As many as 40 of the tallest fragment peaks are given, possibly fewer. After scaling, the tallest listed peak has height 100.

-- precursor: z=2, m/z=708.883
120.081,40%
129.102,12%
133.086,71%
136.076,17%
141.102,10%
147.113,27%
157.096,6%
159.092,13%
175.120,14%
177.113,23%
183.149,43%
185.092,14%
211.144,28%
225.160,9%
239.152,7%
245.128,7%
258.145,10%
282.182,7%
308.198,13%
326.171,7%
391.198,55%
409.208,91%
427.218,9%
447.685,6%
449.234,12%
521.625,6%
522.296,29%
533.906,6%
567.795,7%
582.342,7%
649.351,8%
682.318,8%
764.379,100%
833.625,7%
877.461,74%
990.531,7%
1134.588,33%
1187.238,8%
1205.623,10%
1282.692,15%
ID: (pyro)-QLTTLIDTVSSQK
How sure: 0.99
Mods: cyclisation to pyroglutamate on the N-terminus | Elemental formula: C61H105N15O23 | Theoretical neutral mass: 1415.7508 Da | Explained intensity: 43% | Protein match: Dynein heavy chain, putative (Tb04.5E12.710, Q580B5) | Position in protein: 2241-2253 | Taxon: Trypanosoma brucei | Residues whose order the peaks leave open: Q1-T3, T8-V9, S10-Q12
Assignments:
764.379  y7
409.208  b4-18
877.461  y8
522.296  b5-18
147.113  y1
449.234  y4
129.102  y1-18
258.145  y2-17
427.218  b4
649.351  y6
326.171  b3

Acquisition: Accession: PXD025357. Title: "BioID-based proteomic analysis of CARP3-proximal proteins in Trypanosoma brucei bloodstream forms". The sample analysed here came from Trypanosoma brucei. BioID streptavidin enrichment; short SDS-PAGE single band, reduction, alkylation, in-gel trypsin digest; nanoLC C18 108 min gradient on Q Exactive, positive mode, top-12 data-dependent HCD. The sample: material: cells; time: bloodstream form. The digestion used trypsin. Instrument for these spectra: Q Exactive. Fragments with a clear isotope pattern were recalculated as singly charged ions.